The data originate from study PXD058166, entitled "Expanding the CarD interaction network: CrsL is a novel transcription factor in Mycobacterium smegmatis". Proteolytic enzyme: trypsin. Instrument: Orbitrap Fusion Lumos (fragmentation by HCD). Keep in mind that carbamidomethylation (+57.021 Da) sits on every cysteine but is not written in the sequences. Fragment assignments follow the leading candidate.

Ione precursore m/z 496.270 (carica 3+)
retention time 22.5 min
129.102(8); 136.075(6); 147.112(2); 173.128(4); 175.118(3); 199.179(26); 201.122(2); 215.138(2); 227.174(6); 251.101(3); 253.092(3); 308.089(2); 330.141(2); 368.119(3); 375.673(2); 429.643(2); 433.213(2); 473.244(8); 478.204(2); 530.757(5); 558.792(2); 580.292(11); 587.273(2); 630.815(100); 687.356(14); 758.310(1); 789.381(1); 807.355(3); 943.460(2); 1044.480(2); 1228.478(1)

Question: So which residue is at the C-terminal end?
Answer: R (arginine).

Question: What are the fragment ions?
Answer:
  175.118 y1
  433.213 y4
  789.381 y7
  473.244 y8²⁺
  530.757 y9²⁺
  580.292 y10²⁺
  630.815 y11²⁺
  687.356 y12²⁺
  227.174 b2
  199.179 a2
  173.128 int. TV-CO
  201.122 int. TV
  215.138 int. IT

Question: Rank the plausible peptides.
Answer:
1. IITVDRDQLNSGR [confident, 99%]

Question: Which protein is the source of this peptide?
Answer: Long-chain-fatty-acid--AMP ligase FadD32 (fadD32, A0R618), residues 363 to 375.

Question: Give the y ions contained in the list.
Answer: y1, y4, y7, y8, y9, y10, y11 and y12.

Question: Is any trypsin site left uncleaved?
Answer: Number missed: 1, directly after R6.